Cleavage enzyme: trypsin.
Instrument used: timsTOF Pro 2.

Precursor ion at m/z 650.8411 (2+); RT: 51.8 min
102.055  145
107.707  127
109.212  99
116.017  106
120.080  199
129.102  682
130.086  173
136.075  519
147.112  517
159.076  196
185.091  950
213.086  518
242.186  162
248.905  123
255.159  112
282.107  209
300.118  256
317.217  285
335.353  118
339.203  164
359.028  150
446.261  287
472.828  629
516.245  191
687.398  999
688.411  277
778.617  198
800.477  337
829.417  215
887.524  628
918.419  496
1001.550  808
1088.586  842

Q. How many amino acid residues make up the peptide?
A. 12 residues.

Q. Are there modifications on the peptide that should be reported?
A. None.

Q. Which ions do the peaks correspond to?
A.
- immonium E, 102.06
- y1-H2O, 129.10
- y1-NH3, 130.09
- y1, 147.11
- a2, 185.09
- b2, 213.09
- y2-H2O, 242.19
- b3-H2O, 282.11
- b3, 300.12
- y3, 317.22
- y4, 446.26
- y6, 687.40
- y7, 800.48
- y8, 887.52
- y9, 1001.55
- y10, 1088.59

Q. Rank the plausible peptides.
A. DPSNSLLQEGLK, 0.99

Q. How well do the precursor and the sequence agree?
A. The m/z should be 650.8408 in theory, so the error is +0.5 ppm.

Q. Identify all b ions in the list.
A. b2 and b3.